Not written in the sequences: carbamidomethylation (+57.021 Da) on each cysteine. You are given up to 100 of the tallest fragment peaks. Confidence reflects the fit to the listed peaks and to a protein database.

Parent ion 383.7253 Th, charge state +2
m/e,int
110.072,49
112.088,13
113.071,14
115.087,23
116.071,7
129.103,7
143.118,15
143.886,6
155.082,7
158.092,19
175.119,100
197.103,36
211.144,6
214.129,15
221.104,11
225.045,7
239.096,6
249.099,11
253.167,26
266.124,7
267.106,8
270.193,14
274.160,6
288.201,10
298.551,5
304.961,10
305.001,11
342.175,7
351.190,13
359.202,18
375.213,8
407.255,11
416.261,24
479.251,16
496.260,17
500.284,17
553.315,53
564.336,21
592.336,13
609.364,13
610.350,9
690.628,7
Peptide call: RGAGHLR
How sure: low, 45%
Other possibilities: none close
Observed mass: 765.436 Da
Fragment ions:
175.119 y1
288.201 y2
553.315 y5
610.350 y6
214.129 b2
479.251 b5
592.336 b6
158.092 y1-NH3
270.193 y2-H2O
197.103 b2-NH3
564.336 a6
375.213 precursor-NH3 2+
266.124 internal AGH
110.072 H immonium
112.088 R-NH3 immonium

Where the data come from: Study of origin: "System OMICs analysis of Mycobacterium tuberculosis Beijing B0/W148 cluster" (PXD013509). Species of origin: Mycobacterium tuberculosis. Sample details: material: cells; medium: Middlebrook 7H9 with OADC; extract: whole-cell lysate, in-gel trypsin digest. Peptides were generated by digestion with trypsin. Acquisition was done on Q Exactive.